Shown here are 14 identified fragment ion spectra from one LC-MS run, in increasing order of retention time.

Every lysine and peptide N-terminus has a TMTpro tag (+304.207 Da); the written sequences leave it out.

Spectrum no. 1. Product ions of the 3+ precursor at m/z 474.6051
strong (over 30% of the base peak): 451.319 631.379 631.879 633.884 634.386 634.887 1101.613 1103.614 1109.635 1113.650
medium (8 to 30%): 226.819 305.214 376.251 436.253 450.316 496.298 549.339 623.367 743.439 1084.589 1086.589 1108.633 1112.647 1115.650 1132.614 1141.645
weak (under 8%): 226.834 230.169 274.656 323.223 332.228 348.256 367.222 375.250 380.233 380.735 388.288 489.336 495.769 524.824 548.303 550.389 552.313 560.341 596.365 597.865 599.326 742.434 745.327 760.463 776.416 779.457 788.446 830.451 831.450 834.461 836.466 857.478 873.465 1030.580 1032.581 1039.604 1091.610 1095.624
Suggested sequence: MLPVEHHVR, high, 90%
Calculated monoisotopic mass: 1420.7934 Da; Mass error: +0.1 ppm; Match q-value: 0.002; Protein's organism: Bdellovibrio bacteriovorus
Labelled peaks:
y4^2: 274.66
cleaved tag: 305.21
b1: 436.25
y4: 548.30
b2: 549.34
y6: 776.42
y7: 873.47

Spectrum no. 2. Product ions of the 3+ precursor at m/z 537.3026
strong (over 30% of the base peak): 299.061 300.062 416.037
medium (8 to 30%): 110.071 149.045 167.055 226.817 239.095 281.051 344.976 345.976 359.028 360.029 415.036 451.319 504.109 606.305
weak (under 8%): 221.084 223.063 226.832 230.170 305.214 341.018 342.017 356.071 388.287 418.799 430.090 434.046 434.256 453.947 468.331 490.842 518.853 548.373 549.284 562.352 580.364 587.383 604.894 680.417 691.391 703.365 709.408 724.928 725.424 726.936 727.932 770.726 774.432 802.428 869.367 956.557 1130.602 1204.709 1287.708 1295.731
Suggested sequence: EDGPVVEEK, high, 90%
Calculated monoisotopic mass: 1608.8856 Da; Mass error: +0.2 ppm; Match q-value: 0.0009; Protein's organism: Bdellovibrio bacteriovorus
Labelled peaks:
cleaved tag: 305.21
b1: 434.26
y1: 451.32
b2: 549.28
y2-H2O: 562.35
y2: 580.36
b3: 606.31
y3-H2O: 691.39
b4: 703.37
y3: 709.41
a5: 774.43
b5: 802.43

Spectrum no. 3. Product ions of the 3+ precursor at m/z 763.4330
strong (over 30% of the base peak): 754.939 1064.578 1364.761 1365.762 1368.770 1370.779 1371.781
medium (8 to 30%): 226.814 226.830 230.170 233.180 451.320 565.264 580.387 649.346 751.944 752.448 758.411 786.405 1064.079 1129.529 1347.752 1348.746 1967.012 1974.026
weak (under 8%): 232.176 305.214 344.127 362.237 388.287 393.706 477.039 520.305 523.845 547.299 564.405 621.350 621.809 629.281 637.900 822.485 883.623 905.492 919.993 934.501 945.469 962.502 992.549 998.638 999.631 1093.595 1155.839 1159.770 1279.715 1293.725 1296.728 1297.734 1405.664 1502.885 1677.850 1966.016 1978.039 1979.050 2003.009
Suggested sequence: GGTEHPMDLYKK, very high, 99%
Calculated monoisotopic mass: 2287.2816 Da; Mass error: -1.9 ppm; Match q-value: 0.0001; Protein's organism: Bdellovibrio bacteriovorus
Labelled peaks:
cleaved tag: 305.21
b1: 362.24
b5^2: 393.71
y1: 451.32
b3: 520.31
y3^2: 523.85
b8^2: 565.26
y4^2: 580.39
a4: 621.35
b9^2: 621.81
y5^2: 637.90
b4: 649.35
y7^2: 751.94
y7^2+i: 752.45
a5: 758.41
b5: 786.41
y2: 883.62
b8: 1129.53
y4: 1159.77
b10: 1405.66
y7: 1502.89

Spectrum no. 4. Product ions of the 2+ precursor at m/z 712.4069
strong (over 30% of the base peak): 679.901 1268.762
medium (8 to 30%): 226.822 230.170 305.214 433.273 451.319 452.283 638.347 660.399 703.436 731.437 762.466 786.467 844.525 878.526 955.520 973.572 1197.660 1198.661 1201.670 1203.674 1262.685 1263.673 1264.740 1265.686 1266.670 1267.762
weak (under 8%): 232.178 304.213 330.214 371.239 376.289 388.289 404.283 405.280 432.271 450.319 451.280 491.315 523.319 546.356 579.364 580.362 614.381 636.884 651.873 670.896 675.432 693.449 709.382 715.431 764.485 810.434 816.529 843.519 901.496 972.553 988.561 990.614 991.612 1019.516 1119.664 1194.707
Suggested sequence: FADATYK, high, 90%
Calculated monoisotopic mass: 1422.8004 Da; Mass error: -0.8 ppm; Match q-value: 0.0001; Protein's organism: Bdellovibrio bacteriovorus
Labelled peaks:
cleaved tag: 305.21
y1: 451.32
b1: 452.28
b2: 523.32
y2: 614.38
b3: 638.35
b4: 709.38
y3: 715.43
y4: 786.47
b5: 810.43
y5: 901.50
Probably mixed in: QLNALEK (2+), giving b2 546.36, y2 580.36, b3 660.40, y3 693.45, b4 731.44, y4 764.49, b5 844.53, y5 878.53, y6 991.61

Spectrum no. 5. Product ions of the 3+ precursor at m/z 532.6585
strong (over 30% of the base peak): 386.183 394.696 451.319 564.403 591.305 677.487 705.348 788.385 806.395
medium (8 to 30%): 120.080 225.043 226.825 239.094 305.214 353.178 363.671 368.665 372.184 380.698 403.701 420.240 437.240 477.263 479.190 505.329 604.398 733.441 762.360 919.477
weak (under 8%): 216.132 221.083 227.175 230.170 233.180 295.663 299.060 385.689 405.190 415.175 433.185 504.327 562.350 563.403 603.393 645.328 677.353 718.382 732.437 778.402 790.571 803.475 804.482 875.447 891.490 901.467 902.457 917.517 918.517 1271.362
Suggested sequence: DGNNTLLLK, very high, 99%
Calculated monoisotopic mass: 1594.9540 Da; Mass error: -0.2 ppm; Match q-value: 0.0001; Protein's organism: Bdellovibrio bacteriovorus
Labelled peaks:
internal LL: 227.18
cleaved tag: 305.21
b1: 420.24
y1: 451.32
b2: 477.26
y2: 564.40
b3: 591.31
a4: 677.35
y3: 677.49
b4: 705.35
a5: 778.40
b5-H2O: 788.39
y4: 790.57
b5: 806.40
b6-H2O: 901.47
b6-NH3: 902.46
b6: 919.48

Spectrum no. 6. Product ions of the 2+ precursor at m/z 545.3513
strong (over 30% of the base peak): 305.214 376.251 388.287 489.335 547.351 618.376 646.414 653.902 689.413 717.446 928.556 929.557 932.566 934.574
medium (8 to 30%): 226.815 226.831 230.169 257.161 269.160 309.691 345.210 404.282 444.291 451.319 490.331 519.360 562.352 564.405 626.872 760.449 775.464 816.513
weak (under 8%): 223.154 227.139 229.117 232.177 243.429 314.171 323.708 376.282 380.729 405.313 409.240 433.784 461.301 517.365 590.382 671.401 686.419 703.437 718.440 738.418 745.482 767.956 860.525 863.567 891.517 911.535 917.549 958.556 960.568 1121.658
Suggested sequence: VLEAVVR, high, 90%
Calculated monoisotopic mass: 1088.6878 Da; Mass error: +0.2 ppm; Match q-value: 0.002; Protein's organism: Bdellovibrio bacteriovorus
Labelled peaks:
y2-NH3: 257.16
cleaved tag: 305.21
a1: 376.28
b1: 404.28
y4: 444.29
b2: 517.37
b3: 646.41
y6: 686.42
b4: 717.45
b5: 816.51

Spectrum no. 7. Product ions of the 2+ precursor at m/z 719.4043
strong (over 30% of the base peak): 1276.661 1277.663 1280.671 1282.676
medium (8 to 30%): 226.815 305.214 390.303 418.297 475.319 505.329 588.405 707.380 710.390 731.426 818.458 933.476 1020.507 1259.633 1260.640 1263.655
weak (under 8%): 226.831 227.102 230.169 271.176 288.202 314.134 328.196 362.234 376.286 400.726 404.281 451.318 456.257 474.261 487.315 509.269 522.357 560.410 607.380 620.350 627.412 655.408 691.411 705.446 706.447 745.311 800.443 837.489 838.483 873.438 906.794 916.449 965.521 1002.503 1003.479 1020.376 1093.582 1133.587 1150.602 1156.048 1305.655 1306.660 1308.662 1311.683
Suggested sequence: LSPESFQGLR, very high, 99%
Calculated monoisotopic mass: 1436.7948 Da; Mass error: -0.5 ppm; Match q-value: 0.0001; Protein's organism: Bdellovibrio bacteriovorus
Labelled peaks:
y2-NH3: 271.18
y2: 288.20
cleaved tag: 305.21
internal SPE: 314.13
y3-NH3: 328.20
a1: 390.30
b1: 418.30
y4-NH3: 456.26
b2-H2O: 487.32
b2: 505.33
y5: 620.35
y6: 707.38
b4: 731.43
b5-H2O: 800.44
b5: 818.46
y8-NH3: 916.45
y8: 933.48
b6: 965.52
y9-H2O: 1002.50
y9-NH3: 1003.48
y9: 1020.51
b7: 1093.58
b8: 1150.60

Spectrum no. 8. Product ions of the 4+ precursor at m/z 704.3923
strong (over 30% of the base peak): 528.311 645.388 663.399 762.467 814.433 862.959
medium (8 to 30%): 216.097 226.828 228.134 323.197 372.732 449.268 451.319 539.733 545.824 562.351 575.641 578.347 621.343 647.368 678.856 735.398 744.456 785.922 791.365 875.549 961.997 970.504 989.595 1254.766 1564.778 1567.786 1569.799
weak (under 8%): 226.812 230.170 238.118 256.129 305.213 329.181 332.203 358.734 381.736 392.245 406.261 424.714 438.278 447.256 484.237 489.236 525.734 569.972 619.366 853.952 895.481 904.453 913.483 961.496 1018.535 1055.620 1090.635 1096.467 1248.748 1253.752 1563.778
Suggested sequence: SGLTVLNTPGTIDADYRGEVK, very high, 99%
Calculated monoisotopic mass: 2813.5420 Da; Mass error: -0.7 ppm; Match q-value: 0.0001; Protein's organism: Bdellovibrio bacteriovorus
Labelled peaks:
internal NT: 216.10
internal LN: 228.13
internal TPG-H2O: 238.12
internal TPG: 256.13
cleaved tag: 305.21
internal LNT: 329.18
b1: 392.25
b2: 449.27
y1: 451.32
internal PGTID: 484.24
y6^2: 528.31
b3: 562.35
y13^3: 575.64
y8^2: 621.34
b4-H2O: 645.39
b4: 663.40
y9^2: 678.86
y10^2: 735.40
b5-H2O: 744.46
b5: 762.47
y11^2: 785.92
y12^2: 814.43
y13-H2O^2: 853.95
y13^2: 862.96
b6: 875.55
y14^2: 913.48
y15-H2O^2: 961.50
y15-NH3^2: 962.00
y15^2: 970.50
b7: 989.60
y16-NH3^2: 1018.54
y6: 1055.62
b8: 1090.64

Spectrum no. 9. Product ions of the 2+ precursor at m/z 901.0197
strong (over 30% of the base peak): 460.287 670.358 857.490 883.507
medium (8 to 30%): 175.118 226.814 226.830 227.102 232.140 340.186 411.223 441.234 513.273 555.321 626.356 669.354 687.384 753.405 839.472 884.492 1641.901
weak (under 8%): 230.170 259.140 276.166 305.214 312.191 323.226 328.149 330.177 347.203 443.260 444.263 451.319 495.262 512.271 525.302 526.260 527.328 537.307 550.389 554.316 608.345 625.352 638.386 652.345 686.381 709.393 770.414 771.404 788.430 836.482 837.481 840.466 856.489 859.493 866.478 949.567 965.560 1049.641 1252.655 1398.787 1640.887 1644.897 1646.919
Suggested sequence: YGIDVLGNDVK, high, 90%
Calculated monoisotopic mass: 1800.0278 Da; Mass error: -1.7 ppm; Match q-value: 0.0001; Protein's organism: Bdellovibrio bacteriovorus
Labelled peaks:
cleaved tag: 305.21
y1: 451.32
b2: 525.30
y2: 550.39
b3: 638.39
b4: 753.41
y5: 836.48
y5+i: 837.48
y6: 949.57
b6: 965.56

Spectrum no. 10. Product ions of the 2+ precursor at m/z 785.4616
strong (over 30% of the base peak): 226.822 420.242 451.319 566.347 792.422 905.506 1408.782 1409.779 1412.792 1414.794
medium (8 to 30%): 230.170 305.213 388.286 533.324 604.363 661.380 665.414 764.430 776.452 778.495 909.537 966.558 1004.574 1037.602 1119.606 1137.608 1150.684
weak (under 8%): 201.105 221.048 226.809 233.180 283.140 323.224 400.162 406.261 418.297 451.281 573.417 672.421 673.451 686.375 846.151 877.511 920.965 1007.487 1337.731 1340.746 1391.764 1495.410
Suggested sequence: DLAGMLVDK, very high, 99%
Calculated monoisotopic mass: 1568.9093 Da; Mass error: -0.4 ppm; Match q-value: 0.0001; Protein's organism: Bdellovibrio bacteriovorus
Labelled peaks:
cleaved tag: 305.21
b1: 420.24
y1: 451.32
b2: 533.32
y2: 566.35
b3: 604.36
b4: 661.38
y3: 665.41
a5: 764.43
precursor-H2O^2: 776.45
y4: 778.50
b5: 792.42
a6: 877.51
b6: 905.51
y5: 909.54
y6: 966.56
b7: 1004.57
y7: 1037.60
b8: 1119.61
y8: 1150.68

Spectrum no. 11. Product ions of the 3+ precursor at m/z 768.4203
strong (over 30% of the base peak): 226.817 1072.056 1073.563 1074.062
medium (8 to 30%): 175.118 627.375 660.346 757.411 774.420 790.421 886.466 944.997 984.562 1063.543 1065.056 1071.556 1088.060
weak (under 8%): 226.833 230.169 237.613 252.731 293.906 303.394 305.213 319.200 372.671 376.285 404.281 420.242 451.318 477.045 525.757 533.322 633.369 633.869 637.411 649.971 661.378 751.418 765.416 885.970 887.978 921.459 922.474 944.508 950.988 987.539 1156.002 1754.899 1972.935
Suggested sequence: VEAGEMELRPLPFNLQR, very high, 99%
Calculated monoisotopic mass: 2302.2428 Da; Mass error: -1.6 ppm; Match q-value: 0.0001; Protein's organism: Bdellovibrio bacteriovorus
Labelled peaks:
y1: 175.12
cleaved tag: 305.21
a1: 376.29
b1: 404.28
b2: 533.32
y10^2: 627.38
b9^2: 660.35
b4: 661.38
y12^2: 757.41
b11^2: 765.42
y6: 774.42
b5: 790.42
y15^2: 885.97
y15^2+i: 886.47
b6: 921.46
b14^2: 944.51
y8: 984.56
b16^2: 1065.06

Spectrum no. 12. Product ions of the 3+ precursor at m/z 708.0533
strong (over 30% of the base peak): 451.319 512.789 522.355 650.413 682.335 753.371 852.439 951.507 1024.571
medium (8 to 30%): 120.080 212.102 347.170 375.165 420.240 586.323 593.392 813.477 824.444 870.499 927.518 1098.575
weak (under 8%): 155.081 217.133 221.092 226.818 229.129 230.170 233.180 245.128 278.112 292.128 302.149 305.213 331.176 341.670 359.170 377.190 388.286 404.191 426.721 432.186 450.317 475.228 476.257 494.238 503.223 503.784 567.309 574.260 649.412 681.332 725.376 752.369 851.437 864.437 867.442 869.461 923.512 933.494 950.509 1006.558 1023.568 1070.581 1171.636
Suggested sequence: DFDAVVFPGGYGAAK, very high, 99%
Calculated monoisotopic mass: 2121.1392 Da; Mass error: -0.5 ppm; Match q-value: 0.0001; Protein's organism: Bdellovibrio bacteriovorus
Labelled peaks:
imm F: 120.08
internal PG: 155.08
internal PGG: 212.10
internal FP-CO: 217.13
internal GY: 221.09
internal FP: 245.13
internal GGY: 278.11
internal YGA: 292.13
internal FPG: 302.15
cleaved tag: 305.21
internal FPGG: 359.17
internal PGGY: 375.17
b1: 420.24
internal PGGYG: 432.19
y1: 451.32
internal PGGYGA: 503.22
y8^2: 512.79
y2: 522.36
b2: 567.31
y9^2: 586.32
y3: 593.39
y4: 650.41
b3: 682.34
a4: 725.38
b4: 753.37
y5: 813.48
a5: 824.44
b5: 852.44
y6: 870.50
a6: 923.51
y7: 927.52
b6-H2O: 933.49
b6: 951.51
y8: 1024.57
a7: 1070.58
b7: 1098.58
y9: 1171.64

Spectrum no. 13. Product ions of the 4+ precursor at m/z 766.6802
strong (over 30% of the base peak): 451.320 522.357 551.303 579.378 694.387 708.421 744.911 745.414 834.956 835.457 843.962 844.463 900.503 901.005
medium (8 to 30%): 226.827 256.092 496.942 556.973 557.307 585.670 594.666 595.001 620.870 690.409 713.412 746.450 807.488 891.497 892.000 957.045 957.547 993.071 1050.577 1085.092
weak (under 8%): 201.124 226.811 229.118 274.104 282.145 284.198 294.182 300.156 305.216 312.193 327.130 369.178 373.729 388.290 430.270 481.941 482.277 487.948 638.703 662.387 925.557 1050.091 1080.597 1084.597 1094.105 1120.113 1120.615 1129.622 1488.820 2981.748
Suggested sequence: RLGDLPGNLM[+15.9949]TPTILADSAVEGAK, very high, 99%
Calculated monoisotopic mass: 3062.6931 Da; Mass error: -0.5 ppm; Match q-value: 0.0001; Protein's organism: Bdellovibrio bacteriovorus
Labelled peaks:
internal DL-CO: 201.12
internal DL: 229.12
internal ADS-H2O: 256.09
internal ADS: 274.10
internal TPT-H2O: 282.15
internal PTI-H2O: 294.18
internal TPT: 300.16
cleaved tag: 305.22
internal PTI: 312.19
b4^2: 373.73
b5^2: 430.27
y1: 451.32
y2: 522.36
y3: 579.38
b9^2: 620.87
y4-H2O: 690.41
b10^2: 694.39
y4: 708.42
b11^2: 744.91
b11^2+i: 745.41
b4: 746.45
y5: 807.49
b13-H2O^2: 834.96
b13-H2O^2+i: 835.46
b13^2: 843.96
b13^2+i: 844.46
b14-H2O^2: 891.50
b14-H2O^2+i: 892.00
b14^2: 900.50
b14^2+i: 901.01
b15^2: 957.05
b15^2+i: 957.55
b18-H2O^2: 1084.60
b18-H2O^2+i: 1085.09
b19-H2O^2: 1120.11
b19-H2O^2+i: 1120.62
b11: 1488.82

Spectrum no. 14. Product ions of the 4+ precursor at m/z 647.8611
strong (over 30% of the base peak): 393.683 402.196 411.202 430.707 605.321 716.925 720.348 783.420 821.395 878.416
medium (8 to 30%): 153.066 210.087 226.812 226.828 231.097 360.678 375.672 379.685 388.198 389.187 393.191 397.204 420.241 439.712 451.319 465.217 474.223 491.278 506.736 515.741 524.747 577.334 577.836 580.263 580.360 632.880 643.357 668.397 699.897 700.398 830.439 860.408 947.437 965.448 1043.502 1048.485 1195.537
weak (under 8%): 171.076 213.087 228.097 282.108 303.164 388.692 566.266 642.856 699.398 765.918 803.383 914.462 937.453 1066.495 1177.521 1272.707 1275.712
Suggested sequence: YLSDMELPAGSAISELRK, high, 90%
Calculated monoisotopic mass: 2587.4177 Da; Mass error: -0.9 ppm; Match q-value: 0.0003; Protein's organism: Bdellovibrio bacteriovorus
Labelled peaks:
y1: 451.32
y9^2: 632.88
precursor-H2O^4: 643.36
b3: 668.40
y11^2: 716.93
b4: 783.42
b5: 914.46
b6: 1043.50

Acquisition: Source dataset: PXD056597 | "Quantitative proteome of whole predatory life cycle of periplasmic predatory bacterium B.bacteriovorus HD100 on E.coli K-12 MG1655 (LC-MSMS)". The sample was obtained from Bdellovibrio bacteriovorus HD100. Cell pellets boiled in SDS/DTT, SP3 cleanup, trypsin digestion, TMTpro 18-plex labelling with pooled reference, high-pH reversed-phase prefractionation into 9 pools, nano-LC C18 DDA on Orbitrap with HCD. Recorded for this sample: strain: HD100 and K-12 MG1655; material: cell pellet; genotype: wild type; medium: Ca/HEPES buffer. Digestion: trypsin. The peptides were measured on Orbitrap Fusion Lumos.